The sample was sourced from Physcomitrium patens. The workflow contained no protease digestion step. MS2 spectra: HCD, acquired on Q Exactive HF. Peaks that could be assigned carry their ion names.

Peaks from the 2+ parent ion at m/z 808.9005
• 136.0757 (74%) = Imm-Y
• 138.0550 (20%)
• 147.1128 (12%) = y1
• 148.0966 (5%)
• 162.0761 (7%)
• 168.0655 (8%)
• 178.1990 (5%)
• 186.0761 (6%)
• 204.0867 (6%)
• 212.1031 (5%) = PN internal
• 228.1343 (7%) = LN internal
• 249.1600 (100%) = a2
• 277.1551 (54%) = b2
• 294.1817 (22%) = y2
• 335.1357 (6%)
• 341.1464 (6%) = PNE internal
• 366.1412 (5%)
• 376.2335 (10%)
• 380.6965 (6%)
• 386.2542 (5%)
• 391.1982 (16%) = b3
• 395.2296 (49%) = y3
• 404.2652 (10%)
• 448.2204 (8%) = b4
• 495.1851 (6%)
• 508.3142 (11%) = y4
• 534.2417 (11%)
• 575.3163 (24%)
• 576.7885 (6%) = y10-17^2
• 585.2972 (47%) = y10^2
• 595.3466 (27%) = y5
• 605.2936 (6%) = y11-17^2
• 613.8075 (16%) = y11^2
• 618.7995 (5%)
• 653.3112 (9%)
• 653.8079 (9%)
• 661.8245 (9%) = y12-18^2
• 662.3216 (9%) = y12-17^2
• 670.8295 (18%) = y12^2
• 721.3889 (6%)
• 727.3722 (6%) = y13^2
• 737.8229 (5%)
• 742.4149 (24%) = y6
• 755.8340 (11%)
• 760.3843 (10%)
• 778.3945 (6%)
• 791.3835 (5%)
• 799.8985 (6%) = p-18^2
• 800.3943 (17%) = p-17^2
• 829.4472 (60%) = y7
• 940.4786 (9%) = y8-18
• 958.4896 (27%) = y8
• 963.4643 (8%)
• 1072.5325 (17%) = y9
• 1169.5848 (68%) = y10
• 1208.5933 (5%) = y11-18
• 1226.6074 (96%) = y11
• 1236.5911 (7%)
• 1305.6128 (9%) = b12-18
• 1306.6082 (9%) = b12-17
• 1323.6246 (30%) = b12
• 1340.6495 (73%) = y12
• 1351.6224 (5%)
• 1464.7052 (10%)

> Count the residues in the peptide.
Number of residues: 14.

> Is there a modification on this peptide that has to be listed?
Modifications to report: none.

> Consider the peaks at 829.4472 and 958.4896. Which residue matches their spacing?
It works out to 129.0424, which fits glutamate (E) (residue mass 129.0426).

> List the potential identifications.
YLNGPNESFSITFK (0.99)